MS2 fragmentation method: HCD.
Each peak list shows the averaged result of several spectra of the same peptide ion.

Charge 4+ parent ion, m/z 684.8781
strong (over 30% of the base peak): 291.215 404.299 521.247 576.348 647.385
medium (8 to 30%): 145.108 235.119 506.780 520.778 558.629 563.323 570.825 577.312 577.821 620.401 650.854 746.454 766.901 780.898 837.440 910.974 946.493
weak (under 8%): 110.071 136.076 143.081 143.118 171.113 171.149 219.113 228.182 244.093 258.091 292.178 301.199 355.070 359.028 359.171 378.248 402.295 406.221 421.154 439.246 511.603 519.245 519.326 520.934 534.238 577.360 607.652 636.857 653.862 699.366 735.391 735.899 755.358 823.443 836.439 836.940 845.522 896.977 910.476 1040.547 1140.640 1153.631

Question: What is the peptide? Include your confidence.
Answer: [+144.1021]-FNDPHLK[+144.1021]PC[+57.0215]YLFAVVAGDLK[+144.1021]
Reliability: 99%
Competing matches: none

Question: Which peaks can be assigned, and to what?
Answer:
ion	m/z
y1	291.215
y2	404.299
y3	519.326
y4	576.348
y5	647.385
y6	746.454
y7	845.522
b1	292.178
b2	406.221
b3	521.247
b5	755.358
b7	1140.640
b7++	570.825
b9++	699.366
b10++	780.898
b10+++	520.934
b11++	837.440
b11+++	558.629
b12++	910.974
b12+++	607.652
b13++	946.493
int. AV-CO	143.118
int. AV	171.113
int. FA	219.113
int. PH	235.119
int. AGD	244.093
int. PC[+57.0215]	258.091
int. PC[+57.0215]Y	421.154
int. PC[+57.0215]YL	534.238
int. PHLK[+144.1021]	620.401
imm(H)	110.071
imm(Y)	136.076
intact tag	145.108
y4 M+1	577.360

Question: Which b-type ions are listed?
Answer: b1, b2, b3, b5, b7, b9, b10, b11, b12 and b13.

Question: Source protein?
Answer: Aminopeptidase N (M1AAP, O96935), residues 374 to 393.

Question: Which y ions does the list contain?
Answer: y1, y2, y3, y4, y5, y6 and y7.

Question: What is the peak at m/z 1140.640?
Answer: The signal at m/z 1140.640 corresponds to b7, namely the first 7 residues (FNDPHLK), charge 1+.